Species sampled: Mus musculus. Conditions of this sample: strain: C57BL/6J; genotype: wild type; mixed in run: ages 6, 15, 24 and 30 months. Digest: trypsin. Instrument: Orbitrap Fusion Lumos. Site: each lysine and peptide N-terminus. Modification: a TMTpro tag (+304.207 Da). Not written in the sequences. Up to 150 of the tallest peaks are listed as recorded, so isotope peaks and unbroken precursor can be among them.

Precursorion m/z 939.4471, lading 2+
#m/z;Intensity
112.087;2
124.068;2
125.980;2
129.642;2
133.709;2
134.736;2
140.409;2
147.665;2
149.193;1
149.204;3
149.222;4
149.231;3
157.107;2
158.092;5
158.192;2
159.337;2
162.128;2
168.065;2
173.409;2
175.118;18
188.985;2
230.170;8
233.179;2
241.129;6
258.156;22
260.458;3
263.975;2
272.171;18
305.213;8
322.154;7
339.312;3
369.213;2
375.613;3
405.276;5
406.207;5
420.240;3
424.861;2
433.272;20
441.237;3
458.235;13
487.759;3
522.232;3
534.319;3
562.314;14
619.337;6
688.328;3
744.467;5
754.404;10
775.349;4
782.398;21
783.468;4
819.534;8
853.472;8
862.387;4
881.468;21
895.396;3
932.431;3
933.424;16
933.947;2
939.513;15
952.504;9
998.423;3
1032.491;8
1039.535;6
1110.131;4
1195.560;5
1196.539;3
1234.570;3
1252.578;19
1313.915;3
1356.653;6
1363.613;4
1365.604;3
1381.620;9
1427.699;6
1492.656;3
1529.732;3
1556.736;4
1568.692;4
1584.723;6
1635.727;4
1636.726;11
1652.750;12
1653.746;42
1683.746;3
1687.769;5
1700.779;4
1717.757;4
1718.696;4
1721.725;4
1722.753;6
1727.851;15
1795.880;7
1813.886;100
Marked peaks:
175.118  y1 +R
322.154  y2 +M(+15.99)
522.232  y4 +AE
433.272  b1 +Q
562.314  b2 +E
619.337  b3 +G
782.398  b4 +Y
881.468  b5 +V
952.504  b6 +A
1039.535  b7 +S
1356.653  b10 +STE
1427.699  b11 +A
1556.736  b12 +E
157.107  y1-H2O
158.092  y1-NH3
258.156  y2-CH4SO
458.235  y4-CH4SO
688.328  y6-CH4SO
862.387  y8-CH4SO
933.424  y9-CH4SO
1032.491  y10-CH4SO
1195.560  y11-CH4SO
1252.578  y12-CH4SO
1381.620  y13-CH4SO
405.276  a1
534.319  a2
754.404  a4
853.472  a5
112.087  imm(R-NH3)
305.213  cleaved tag
Best hit: QEGYVASSTEAEM(+15.99)R
Assignment confidence: 99%
Modified residues: oxidation on M13
Elemental formula: C71[13C]7H125N19[15N]2O30S
Precursor mass error: -0.1 ppm
Matched intensity: 41%
Cleavages seen: 11 of 13
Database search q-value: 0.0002
Protein: Titin (Ttn, A2ASS6)
Measured neutral mass: 1876.880 Da
Order not shown by the fragments: S8-E10